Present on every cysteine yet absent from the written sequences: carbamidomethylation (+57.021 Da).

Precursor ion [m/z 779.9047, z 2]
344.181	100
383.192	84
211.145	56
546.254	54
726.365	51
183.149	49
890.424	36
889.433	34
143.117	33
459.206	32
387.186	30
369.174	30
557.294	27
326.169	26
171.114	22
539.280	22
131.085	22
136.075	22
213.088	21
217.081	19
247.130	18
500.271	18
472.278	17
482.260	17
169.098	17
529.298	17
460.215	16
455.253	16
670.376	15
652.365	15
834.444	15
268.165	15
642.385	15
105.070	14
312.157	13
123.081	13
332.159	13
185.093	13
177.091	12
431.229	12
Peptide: GISELGIYPAVDPLD - confident
Calculated monoisotopic mass: 1557.7926 Da | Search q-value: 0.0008 | Protein match: ATP synthase subunit beta, mitochondrial (ATP2, P00830) | Protein positions: 371-385 | Precursor neutral mass: 1557.795 Da | Peptide ends: one end was not made by the enzyme
Labelled peaks:
344.181	100 y3
383.192	84 int(PAVD)
211.145	56 int(PL)
546.254	54 none
726.365	51 y7
183.149	49 int(PL-CO)
890.424	36 none
889.433	34 y8
143.117	33 a2
459.206	32 y4
387.186	30 b4
369.174	30 b4-H2O
557.294	27 b6
326.169	26 y3-H2O
171.114	22 b2
539.280	22 b6-H2O
131.085	22 none
136.075	22 immonium Y
213.088	21 int(DP)
217.081	19 int(SE)
247.130	18 y2
500.271	18 b5
472.278	17 a5
482.260	17 b5-H2O
169.098	17 int(PA)
529.298	17 a6
460.215	16 none
455.253	16 none
670.376	15 b7
652.365	15 b7-H2O
834.444	15 none
268.165	15 int(PAV)
642.385	15 a7
105.070	14 none
312.157	13 int(VDP)
123.081	13 none
332.159	13 int(YPA)
185.093	13 int(DP-CO)
177.091	12 none
431.229	12 int(GIYP)

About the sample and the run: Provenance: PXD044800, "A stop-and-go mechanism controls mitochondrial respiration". The analysed material came from Saccharomyces cerevisiae. Conditions of this sample: material: mitochondria. Proteins were proteolysed with trypsin. Data were collected on Orbitrap Exploris 480.